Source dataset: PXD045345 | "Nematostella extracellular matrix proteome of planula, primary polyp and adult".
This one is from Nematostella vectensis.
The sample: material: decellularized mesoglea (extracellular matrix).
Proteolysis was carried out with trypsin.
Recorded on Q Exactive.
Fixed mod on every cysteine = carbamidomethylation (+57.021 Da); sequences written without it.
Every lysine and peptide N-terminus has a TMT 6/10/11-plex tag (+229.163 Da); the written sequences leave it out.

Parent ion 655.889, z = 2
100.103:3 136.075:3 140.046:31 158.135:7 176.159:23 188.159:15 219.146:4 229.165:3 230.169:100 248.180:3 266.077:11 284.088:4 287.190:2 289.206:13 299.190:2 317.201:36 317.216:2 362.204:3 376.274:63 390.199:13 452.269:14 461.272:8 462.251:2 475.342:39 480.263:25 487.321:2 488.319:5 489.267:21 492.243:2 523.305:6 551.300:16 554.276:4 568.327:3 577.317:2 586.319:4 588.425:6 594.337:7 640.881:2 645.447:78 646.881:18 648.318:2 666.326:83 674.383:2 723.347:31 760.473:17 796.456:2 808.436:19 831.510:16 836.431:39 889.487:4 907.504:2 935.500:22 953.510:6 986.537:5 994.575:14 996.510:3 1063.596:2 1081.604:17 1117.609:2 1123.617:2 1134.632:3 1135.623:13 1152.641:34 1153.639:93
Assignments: y1+ +K (376.274), y2+ +V (475.342), y3+ +I (588.425), y4+ +G (645.447), y5+ +D (760.473), y6+ +A (831.510), y7+ +Y (994.575), b1+ +S (317.201), b2+ +Y (480.263), b3+ +A (551.300), b4+ +D (666.326), b5+ +G (723.347), b6+ +I (836.431), b7+ +V (935.500), b2-H2O+ (462.251), b4-H2O+ (648.318), a1+ (289.206), a2+ (452.269), a3+ (523.305), a6+ (808.436), a7+ (907.504), prec-H2O++ (646.881), immonium Y (136.075), tag ion (230.169)
Candidate: SYADGIVK (prob. 0.99)
Modifications: only the fixed ones; Molecular formula: C54[13C]8H101N11[15N]2O17; Calculated monoisotopic mass: 1309.7647 Da; Share of listed intensity explained: 64%; Bond coverage: 7 of 7; Source protein: Ferric-chelate reductase 1 (NEMVEDRAFT_v1g215272, A7SP71); Taxon: Nematostella vectensis; Neutral mass: 1309.763 Da; Residues the ladder does not order: none